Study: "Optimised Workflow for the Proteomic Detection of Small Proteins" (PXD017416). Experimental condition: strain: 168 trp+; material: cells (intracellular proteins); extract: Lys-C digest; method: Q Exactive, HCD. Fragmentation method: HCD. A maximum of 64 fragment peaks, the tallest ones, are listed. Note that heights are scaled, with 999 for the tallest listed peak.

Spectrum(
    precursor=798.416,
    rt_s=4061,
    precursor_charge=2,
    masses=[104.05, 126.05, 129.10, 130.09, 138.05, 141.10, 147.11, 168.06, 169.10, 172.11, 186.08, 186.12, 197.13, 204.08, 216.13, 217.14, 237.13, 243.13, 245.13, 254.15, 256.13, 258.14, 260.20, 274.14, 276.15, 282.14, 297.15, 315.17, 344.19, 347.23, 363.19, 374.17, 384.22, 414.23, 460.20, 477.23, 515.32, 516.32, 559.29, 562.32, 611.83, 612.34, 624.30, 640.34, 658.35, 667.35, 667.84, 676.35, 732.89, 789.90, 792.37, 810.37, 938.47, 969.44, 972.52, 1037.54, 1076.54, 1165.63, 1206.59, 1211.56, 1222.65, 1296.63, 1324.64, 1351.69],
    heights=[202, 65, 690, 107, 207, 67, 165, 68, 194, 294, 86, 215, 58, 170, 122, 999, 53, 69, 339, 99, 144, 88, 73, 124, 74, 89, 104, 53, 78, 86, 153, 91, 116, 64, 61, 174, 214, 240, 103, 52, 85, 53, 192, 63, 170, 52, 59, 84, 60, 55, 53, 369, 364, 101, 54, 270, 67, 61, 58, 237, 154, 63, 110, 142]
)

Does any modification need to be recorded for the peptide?
No, none.

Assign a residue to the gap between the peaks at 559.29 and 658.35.
Taking the difference yields 99.06, in agreement with valine (V), residue mass 99.07.

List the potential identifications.
- MLEGKVKWFNSEK: 0.99

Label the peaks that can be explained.
ion	m/z
Imm-M	104.05
y_1-H2O	129.10
y_1-NH3	130.09
y_1	147.11
internal GK	186.12
a_2	217.14
internal LE	243.13
b_2	245.13
y_2-H2O	258.14
y_2	276.15
internal EGK-H2O	297.15
internal EGK	315.17
y_3	363.19
b_3	374.17
internal EGKV	414.23
y_4-NH3	460.20
y_4	477.23
b_5	559.29
y_10²⁺	611.83
y_5	624.30
b_6-H2O	640.34
b_6	658.35
y_11-H2O²⁺	667.35
y_11-NH3²⁺	667.84
y_11²⁺	676.35
y_12²⁺	732.89
precursor-NH3²⁺	789.90
y_6-H2O	792.37
y_6	810.37
y_7	938.47
y_8	1037.54
y_9	1165.63
y_10	1222.65
y_11	1351.69